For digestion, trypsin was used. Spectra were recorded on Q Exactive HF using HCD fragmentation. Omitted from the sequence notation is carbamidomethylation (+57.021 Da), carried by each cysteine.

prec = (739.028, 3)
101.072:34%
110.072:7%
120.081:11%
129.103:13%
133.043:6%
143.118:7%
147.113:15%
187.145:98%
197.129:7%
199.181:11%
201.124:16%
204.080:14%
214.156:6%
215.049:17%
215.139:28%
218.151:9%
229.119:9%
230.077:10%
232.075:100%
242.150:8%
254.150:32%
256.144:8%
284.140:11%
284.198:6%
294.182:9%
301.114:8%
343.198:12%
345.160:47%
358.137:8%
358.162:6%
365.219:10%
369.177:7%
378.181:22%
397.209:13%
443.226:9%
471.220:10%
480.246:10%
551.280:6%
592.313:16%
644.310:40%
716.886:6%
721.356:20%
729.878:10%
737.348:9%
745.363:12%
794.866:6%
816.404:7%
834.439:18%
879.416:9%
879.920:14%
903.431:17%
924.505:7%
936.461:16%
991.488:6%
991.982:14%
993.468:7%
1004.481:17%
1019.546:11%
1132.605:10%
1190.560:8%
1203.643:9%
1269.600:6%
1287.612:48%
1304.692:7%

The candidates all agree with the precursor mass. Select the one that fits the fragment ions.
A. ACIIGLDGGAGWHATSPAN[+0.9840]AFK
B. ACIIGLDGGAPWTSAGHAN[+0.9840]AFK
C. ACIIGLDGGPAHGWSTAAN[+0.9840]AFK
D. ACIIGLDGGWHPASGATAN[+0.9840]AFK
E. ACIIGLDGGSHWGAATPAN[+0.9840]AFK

B

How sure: 99%
Interpreted peaks: 110.072: imm H, 120.081: imm F, 129.103: y1-H2O+, 133.043: imm C(cam), 147.113: y1+, 204.080: a2+, 230.077: internal-DGG, 232.075: b2+, 284.198: internal-IIG, 294.182: y2+, 301.114: internal-DGGA, 345.160: b3+, 365.219: y3+, 480.246: y4+, 551.280: y5+, 644.310: y12++, 745.363: y7+, 816.404: y8+, 879.416: y18++, 879.920: y18++ 13C, 903.431: y9+, 1004.481: y10+, 1190.560: y11+, 1269.600: y12-H2O+, 1287.612: y12+